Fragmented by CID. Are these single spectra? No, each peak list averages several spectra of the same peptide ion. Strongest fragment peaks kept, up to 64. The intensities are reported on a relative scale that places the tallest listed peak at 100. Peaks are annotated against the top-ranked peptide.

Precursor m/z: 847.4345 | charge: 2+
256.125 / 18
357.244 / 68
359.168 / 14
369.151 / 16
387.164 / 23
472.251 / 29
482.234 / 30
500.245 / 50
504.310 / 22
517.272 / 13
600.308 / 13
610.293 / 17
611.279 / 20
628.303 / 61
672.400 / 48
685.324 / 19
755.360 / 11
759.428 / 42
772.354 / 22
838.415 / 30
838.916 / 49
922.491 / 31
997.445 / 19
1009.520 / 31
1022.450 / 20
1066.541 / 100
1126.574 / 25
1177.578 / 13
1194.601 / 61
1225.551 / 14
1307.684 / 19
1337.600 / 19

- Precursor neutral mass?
  Subtract 1.00728 from the m/z and multiply the result by 2: 1692.854 Da.

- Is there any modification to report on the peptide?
  No.

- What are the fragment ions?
  - 1066.541: y10
- 357.244: y3
- 1194.601: y11
- 628.303: b6
- 500.245: b5
- 838.916: prec-NH3(2+)
- 672.400: y6
- 759.428: y7
- 922.491: y8
- 1009.520: y9
- 482.234: b5-H2O
- 838.415: prec-H2O(2+)
- 472.251: a5
- 387.164: b4
- 504.310: y4
- 772.354: b8
- 1022.450: b10
- 611.279: b6-NH3
- 1307.684: y12
- 1337.600: b13
- 685.324: b7
- 256.125: b3
- 610.293: b6-H2O
- 369.151: b4-H2O
- 359.168: a4
- 600.308: a6
- 1177.578: y11-NH3

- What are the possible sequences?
  GPTMLQGSYSPAFPLK
Confidence: near certain, 99%

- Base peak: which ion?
  m/z 1066.541 is labelled y10, which refers to the last 10 residues (GSYSPAFPLK), charge 1+.